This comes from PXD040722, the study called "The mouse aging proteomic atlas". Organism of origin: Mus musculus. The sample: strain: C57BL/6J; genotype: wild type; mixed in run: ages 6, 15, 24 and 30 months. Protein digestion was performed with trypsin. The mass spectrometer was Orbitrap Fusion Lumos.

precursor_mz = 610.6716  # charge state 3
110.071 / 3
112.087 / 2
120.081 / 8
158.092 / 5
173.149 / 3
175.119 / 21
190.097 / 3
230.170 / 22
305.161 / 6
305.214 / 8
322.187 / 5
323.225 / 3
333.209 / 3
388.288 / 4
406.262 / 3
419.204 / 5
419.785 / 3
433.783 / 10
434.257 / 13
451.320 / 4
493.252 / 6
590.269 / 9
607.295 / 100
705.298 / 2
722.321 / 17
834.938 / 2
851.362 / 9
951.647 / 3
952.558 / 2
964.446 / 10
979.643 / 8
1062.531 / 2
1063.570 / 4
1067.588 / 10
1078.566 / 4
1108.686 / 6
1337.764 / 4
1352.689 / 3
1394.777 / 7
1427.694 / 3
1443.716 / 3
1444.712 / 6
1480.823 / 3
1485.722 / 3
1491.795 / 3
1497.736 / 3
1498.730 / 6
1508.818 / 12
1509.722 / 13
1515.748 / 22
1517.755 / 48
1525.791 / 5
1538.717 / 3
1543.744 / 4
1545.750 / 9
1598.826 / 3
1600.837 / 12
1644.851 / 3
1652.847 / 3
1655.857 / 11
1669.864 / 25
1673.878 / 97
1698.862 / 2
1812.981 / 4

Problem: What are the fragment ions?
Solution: {"y5": 607.295, "y1": 175.119, "y6": 722.321, "b1": 434.257, "b8": 1508.818, "y8": 964.446, "b2 2+": 433.783, "y5-NH3": 590.269, "y7": 851.362, "whole tag": 305.214, "imm. F": 120.081, "b3": 979.643, "b7": 1394.777, "y4": 493.252, "b4": 1108.686, "y2-NH3": 305.161, "y1-NH3": 158.092, "y3-NH3": 419.204, "y2": 322.187, "b6": 1337.764, "b8-NH3": 1491.795, "a8": 1480.823, "a1": 406.262, "a3": 951.647, "imm. R-NH3": 112.087, "y6-NH3": 705.298}

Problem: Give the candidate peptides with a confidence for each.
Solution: (tmtpro)-EK(tmtpro)IEDNGNFR [99%]

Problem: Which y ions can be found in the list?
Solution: y1, y2, y4, y5, y6, y7 and y8.

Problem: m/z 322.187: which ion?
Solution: Peak m/z 322.187 -> y2: the last 2 residues (FR), charge 1+.